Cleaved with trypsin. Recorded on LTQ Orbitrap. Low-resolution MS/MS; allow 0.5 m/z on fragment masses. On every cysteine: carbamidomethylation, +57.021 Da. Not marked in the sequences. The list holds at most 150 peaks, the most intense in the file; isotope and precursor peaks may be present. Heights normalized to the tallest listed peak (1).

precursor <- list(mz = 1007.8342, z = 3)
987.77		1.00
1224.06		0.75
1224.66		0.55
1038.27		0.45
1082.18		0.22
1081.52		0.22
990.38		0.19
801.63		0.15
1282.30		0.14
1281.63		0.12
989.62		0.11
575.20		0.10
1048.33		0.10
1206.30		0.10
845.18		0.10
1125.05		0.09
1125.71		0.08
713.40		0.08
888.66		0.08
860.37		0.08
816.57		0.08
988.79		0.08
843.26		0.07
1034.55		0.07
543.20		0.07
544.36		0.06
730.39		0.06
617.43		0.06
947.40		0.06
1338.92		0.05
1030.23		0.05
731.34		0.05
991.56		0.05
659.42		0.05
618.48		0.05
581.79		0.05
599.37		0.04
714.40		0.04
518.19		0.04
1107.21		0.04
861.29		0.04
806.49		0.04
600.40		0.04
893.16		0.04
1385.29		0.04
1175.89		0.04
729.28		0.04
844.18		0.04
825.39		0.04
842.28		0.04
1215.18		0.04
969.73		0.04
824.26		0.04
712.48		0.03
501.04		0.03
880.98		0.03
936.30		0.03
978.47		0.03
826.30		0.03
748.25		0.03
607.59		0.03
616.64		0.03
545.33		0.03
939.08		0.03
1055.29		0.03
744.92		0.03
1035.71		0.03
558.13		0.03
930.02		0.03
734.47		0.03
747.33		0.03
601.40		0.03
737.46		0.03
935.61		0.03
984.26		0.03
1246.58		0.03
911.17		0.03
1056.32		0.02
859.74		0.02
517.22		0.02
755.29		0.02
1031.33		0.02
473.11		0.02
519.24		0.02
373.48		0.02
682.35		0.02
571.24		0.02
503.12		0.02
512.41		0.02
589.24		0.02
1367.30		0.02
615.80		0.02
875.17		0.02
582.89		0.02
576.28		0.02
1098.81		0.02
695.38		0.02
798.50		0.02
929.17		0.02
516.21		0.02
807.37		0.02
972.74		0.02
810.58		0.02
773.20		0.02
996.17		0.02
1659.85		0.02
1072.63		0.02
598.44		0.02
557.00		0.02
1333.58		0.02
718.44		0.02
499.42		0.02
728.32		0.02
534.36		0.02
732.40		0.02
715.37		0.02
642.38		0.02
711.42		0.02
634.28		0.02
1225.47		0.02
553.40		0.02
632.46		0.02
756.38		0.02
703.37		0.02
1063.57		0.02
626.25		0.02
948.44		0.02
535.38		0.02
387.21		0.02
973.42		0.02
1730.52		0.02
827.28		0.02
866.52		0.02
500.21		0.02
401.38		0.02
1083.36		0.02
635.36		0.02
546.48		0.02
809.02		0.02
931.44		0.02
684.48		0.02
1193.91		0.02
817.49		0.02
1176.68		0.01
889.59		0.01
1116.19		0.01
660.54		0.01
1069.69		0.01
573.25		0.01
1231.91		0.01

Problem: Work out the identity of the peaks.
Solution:
ion	m/z
y7+	737.46
y10+ +PAE	1034.55
y16++	801.63
y17++ +S	845.18
y18++ +S	888.66
y19++ +T	939.08
y20++ +P	987.77
y21++ +T	1038.27
y22++ +S	1081.52
y23++ +S	1125.05
y25++ +PT	1224.06
y25+++	816.57
y26++ +D	1281.63
b5+	575.20
b7+ +PT	773.20
b8+ +S	860.37
b9+ +S	947.40
b10+ +T	1048.33
b12+ +PT	1246.58
b7-H2O+	755.29
b8-H2O+	842.28
b5+ M+1	576.28
b8+ M+1	861.29
b9+ M+1	948.44
y10+ M+1	1035.71

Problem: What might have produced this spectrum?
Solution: DTENDPTSSTPTSSPAAAEKPAEPIVAPIK (firm, 99%)

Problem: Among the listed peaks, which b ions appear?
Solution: b5, b7, b8, b9, b10 and b12.

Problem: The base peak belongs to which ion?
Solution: The peak at m/z 987.77 is y20++: the last 20 residues (PTSSPAAAEKPAEPIVAPIK), charge 2+.

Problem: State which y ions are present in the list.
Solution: y7, y10, y16, y17, y18, y19, y20, y21, y22, y23, y25 and y26.

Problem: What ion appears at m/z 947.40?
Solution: The ion at m/z 947.40 is b9+, corresponding to the first 9 residues (DTENDPTSS), charge 1+.